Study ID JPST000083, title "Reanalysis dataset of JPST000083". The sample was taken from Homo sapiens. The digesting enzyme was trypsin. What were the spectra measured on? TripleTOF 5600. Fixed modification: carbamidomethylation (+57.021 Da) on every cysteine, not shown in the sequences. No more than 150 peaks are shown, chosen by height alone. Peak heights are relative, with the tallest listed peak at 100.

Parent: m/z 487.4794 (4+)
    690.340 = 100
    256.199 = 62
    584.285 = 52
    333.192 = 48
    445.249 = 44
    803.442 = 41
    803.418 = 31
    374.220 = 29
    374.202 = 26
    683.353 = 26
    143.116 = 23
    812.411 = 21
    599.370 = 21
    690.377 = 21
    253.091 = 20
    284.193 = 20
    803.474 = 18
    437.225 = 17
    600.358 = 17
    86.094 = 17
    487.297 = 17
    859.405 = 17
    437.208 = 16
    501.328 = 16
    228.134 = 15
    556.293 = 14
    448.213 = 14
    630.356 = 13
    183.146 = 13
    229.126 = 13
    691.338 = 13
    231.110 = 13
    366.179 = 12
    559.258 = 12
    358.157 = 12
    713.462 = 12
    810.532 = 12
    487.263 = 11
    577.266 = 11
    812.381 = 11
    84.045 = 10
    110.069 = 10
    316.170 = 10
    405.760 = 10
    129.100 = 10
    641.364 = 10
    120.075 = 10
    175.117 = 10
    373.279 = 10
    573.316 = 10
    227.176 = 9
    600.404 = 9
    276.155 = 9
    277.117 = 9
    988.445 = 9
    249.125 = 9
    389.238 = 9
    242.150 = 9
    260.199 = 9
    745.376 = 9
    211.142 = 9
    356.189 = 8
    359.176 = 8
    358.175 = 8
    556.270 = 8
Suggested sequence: HDIAFVEFENDGQAGAAR (secure, 99%)
Modified residues: none; Molecular formula: C84H123N25O29; Monoisotopic mass: 1945.8919 Da; Share of listed intensity explained: 29%; Bonds covered: 12 of 17; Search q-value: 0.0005; Organism: Homo sapiens; Observed mass: 1945.888 Da
Peak labels:
84.045: Imm-E-H2O
86.094: Imm-L/I
110.069: Imm-H
175.117: y1
229.126: y2-NH3
253.091: b2
366.179: b3
374.220: y4
437.208: b4
445.249: y5
556.293: y6-NH3
559.258: y11-H2O++
573.316: y6
584.285: b5
683.353: b6
812.381: b7
859.405: y9
988.445: y10